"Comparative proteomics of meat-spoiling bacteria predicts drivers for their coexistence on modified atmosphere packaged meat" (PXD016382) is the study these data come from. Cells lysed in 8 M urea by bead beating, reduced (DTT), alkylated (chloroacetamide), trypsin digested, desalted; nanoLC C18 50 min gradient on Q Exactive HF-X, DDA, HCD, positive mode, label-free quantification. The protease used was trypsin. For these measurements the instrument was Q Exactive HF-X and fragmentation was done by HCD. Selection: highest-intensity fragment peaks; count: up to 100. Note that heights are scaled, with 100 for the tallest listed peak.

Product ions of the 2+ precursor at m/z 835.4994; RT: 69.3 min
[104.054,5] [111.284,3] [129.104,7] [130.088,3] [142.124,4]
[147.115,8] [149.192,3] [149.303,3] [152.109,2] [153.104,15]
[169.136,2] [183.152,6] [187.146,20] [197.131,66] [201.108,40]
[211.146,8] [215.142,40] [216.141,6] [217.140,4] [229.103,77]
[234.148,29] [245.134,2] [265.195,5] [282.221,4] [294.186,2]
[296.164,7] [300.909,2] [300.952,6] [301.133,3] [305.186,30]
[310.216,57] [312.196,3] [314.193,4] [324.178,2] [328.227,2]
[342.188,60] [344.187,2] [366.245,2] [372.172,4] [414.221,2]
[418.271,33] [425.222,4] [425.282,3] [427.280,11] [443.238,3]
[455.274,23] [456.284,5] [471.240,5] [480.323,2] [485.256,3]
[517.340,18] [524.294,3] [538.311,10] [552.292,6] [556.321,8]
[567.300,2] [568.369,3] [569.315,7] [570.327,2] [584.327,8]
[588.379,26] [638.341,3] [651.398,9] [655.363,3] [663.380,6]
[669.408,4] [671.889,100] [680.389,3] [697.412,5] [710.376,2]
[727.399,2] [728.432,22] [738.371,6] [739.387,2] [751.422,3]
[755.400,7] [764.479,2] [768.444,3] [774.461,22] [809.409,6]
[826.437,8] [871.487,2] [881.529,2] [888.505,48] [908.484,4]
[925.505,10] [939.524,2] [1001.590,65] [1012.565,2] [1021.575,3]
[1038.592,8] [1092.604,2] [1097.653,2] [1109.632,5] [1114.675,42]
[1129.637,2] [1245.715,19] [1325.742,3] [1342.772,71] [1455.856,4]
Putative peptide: LTLPMILNWAVLASK
Conf.: 99%
Chemical formula: C79H132N18O19S
Theoretical neutral mass: 1668.9637 Da
Precursor mass error: +12.3 ppm
Share of listed intensity explained: 83%
Bonds covered: 13 of 14
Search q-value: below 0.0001
Peak assignments: {"y(1)": 147.115, "y(2)": 234.148, "y(3)": 305.186, "y(4)": 418.271, "y(5)": 517.340, "y(6)": 588.379, "y(7)": 774.461, "y(8)": 888.505, "y(9)": 1001.590, "y(10)": 1114.675, "y(11)": 1245.715, "y(12)": 1342.772, "y(12)²⁺": 671.889, "y(13)": 1455.856, "y(13)²⁺": 728.432, "b(2)": 215.142, "b(3)": 328.227, "b(4)": 425.282, "b(5)": 556.321, "b(6)": 669.408, "y(1)-H2O": 129.104, "y(1)-NH3": 130.088, "y(10)-NH3": 1097.653, "y(12)-NH3": 1325.742, "y(12)-NH3²⁺": 663.380, "b(2)-H2O": 197.131, "b(3)-H2O": 310.216, "b(5)-H2O": 538.311, "b(6)-H2O": 651.398, "b(7)-H2O": 764.479, "a(2)": 187.146, "internal LP-CO": 183.152, "internal PM-CO": 201.108, "internal LP": 211.146, "internal MI-CO": 217.140, "internal PM": 229.103, "internal MI": 245.134, "internal TLP-H2O": 294.186, "internal NW": 301.133, "internal TLP": 312.196, "internal LPM": 342.188, "internal NWA": 372.172, "internal LNW": 414.221, "internal TLPM": 443.238, "internal LPMI": 455.274, "internal NWAV": 471.240, "internal LNWA": 485.256, "internal PMILN": 569.315, "internal PMILNW": 755.400, "M immonium": 104.054}